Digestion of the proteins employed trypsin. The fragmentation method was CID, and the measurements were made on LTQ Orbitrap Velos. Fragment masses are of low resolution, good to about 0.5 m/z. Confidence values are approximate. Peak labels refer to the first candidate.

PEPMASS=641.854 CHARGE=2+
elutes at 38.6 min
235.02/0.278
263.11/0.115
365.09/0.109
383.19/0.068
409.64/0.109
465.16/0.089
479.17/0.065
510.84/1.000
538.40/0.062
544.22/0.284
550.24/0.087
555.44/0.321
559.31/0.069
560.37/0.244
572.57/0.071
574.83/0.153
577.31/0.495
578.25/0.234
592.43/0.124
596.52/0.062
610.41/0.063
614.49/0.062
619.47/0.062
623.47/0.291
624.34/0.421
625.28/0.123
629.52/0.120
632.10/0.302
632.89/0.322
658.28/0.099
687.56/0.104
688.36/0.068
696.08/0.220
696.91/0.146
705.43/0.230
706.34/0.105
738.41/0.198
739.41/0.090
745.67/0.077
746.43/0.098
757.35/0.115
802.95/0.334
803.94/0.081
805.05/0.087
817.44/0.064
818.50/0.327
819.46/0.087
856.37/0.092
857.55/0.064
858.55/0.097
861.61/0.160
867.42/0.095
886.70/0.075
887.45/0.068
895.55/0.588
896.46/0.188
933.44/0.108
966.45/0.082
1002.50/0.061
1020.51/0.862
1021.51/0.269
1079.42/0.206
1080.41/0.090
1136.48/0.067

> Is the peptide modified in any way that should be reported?
No reportable modification.

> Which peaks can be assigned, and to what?
| m/z | ion |
|---|---|
| 577.31 | y5 |
| 705.43 | y6 +K |
| 818.50 | y7 +L |
| 409.64 | y7^2+ |
| 933.44 | y8 +D |
| 1020.51 | y9 +S |
| 510.84 | y9^2+ |
| 263.11 | b2 +YV |
| 465.16 | b4 +SD |
| 966.45 | b8 |
| 1079.42 | b9 +I |
| 1136.48 | b10 +G |
| 559.31 | y5-H2O |
| 1002.50 | y9-H2O |
| 235.02 | a2 |
| 550.24 | a5 |
| 632.89 | p-H2O^2+ |
| 819.46 | y7 isotope |
| 1021.51 | y9 isotope |
| 1080.41 | b9 isotope |

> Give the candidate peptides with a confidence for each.
YVSDLKPYIGK (99%)

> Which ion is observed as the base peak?
m/z 510.84 = y9^2+; the last 9 residues (SDLKPYIGK), charge 2+.

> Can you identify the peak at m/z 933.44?
Assignment for m/z 933.44: y8, i.e. the last 8 residues (DLKPYIGK), charge 1+.

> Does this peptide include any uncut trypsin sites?
None present.